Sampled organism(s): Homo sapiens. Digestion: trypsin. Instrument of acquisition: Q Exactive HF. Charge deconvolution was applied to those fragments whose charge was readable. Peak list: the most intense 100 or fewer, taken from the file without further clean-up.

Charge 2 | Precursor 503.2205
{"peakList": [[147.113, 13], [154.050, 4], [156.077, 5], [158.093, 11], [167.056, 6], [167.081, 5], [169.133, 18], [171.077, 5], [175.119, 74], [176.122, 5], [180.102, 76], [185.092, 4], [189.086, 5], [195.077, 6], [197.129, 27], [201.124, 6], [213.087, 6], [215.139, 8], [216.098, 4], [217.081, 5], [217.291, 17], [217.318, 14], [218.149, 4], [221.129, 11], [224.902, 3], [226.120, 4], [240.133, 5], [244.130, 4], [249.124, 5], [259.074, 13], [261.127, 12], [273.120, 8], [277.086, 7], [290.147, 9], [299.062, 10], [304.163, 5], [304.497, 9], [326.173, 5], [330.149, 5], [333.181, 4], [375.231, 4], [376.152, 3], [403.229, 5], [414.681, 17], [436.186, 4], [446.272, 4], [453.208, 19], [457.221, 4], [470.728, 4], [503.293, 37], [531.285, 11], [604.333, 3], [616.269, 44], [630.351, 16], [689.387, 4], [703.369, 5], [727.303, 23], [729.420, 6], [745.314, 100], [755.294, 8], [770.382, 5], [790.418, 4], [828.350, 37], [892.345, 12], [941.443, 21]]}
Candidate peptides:
1) LM(ox)EYYDR	99%
Chemical formula: C44H64N10O15S; Precursor mass error: -0.9 ppm; Backbone bonds with an ion: 6 of 6; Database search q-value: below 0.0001; Protein: Malonate--CoA ligase ACSF3, mitochondrial (ACSF3, Q4G176); Organism: Homo sapiens; Observed mass: 1004.426 Da; Stretches of unproven order: none
Interpreted peaks: 158.093 y1-NH3; 175.119 y1; 176.122 y1 13C; 197.129 b2-CH4SO; 261.127 b2; 273.120 y2-NH3; 290.147 y2; 326.173 b3-CH4SO; 436.186 y3-NH3; 453.208 y3; 616.269 y4; 727.303 y5-H2O; 745.314 y5; 828.350 y6-CH4SO; 892.345 y6